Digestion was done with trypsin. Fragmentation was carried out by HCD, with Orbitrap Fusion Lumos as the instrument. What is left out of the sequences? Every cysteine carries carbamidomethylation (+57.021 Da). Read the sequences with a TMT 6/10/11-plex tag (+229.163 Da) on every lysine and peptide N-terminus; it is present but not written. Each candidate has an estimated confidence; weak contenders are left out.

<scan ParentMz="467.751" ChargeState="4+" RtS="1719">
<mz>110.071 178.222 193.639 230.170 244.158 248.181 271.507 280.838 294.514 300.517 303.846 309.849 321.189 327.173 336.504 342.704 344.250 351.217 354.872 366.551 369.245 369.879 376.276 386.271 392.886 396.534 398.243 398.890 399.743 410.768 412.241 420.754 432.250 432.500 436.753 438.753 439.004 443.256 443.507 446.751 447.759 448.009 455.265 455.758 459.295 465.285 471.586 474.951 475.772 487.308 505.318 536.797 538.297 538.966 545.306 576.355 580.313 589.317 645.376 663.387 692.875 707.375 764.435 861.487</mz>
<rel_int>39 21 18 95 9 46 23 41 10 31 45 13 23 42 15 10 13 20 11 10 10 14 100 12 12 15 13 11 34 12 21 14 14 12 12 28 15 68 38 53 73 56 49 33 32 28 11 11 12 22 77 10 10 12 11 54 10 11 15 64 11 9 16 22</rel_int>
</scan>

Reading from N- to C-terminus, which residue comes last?
K = lysine.

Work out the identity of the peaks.
376.28	y1 +K
505.32	y2 +E
576.36	y3 +A
663.39	y4 +S
764.44	y5 +T
861.49	y6 +P
386.27	b1 +R
193.64	b1++
342.70	b4++ +PSN
420.75	b5++ +R
280.84	b5+++
336.50	b6+++ +S(+79.97)
487.31	y2-H2O
244.16	y2-H2O++
645.38	y4-H2O
692.88	y11-H3PO4++
412.24	b5-NH3++
455.27	b6-H3PO4++
443.26	prec-H3PO4++++
230.17	whole tag
443.51	prec-H3PO4++++ 13C

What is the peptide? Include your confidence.
RPSNRS(+79.97)PTSAEK
Match probability: 99%

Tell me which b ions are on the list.
b1, b4, b5 and b6.

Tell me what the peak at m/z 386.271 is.
The annotation at m/z 386.271 is b1, which stands for the first residue (R), charge 1+.